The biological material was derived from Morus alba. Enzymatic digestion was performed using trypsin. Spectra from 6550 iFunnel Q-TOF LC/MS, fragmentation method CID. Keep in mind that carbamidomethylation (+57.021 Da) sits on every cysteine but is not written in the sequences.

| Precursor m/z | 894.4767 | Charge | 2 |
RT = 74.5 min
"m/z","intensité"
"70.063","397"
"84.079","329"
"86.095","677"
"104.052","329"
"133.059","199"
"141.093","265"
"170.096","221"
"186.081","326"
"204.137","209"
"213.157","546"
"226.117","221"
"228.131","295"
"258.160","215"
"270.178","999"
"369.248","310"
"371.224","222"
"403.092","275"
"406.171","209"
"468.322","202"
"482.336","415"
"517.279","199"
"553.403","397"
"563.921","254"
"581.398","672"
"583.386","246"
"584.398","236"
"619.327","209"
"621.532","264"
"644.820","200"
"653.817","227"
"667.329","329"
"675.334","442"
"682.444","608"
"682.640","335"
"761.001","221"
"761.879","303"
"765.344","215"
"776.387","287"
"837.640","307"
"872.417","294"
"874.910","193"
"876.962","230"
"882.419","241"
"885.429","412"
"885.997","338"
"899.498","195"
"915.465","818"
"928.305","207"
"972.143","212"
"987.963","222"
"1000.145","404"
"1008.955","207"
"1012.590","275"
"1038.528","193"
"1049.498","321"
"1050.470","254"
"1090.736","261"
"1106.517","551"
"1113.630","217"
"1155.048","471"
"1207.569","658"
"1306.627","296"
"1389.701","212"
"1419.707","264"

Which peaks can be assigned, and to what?
K-NH3 immonium	84.079
L/I immonium	86.095
b3	270.178
b4	369.248
b5	482.336
a6	553.403
b6	581.398
y12^2	653.817
b7	682.444
y8-NH3	872.417
b9	899.498
b10	1012.590
b11	1113.630
y12	1306.627
y13	1419.707

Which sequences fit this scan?
GVIVLVTGCLTGNNNEK (prob. 0.90)

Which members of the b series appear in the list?
b3, b4, b5, b6, b7, b9, b10 and b11.

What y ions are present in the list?
y12 and y13.

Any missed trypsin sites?
No site was missed.

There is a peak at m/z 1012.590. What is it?
For m/z 1012.590, the assignment is b10: the first 10 residues (GVIVLVTGCL), charge 1+.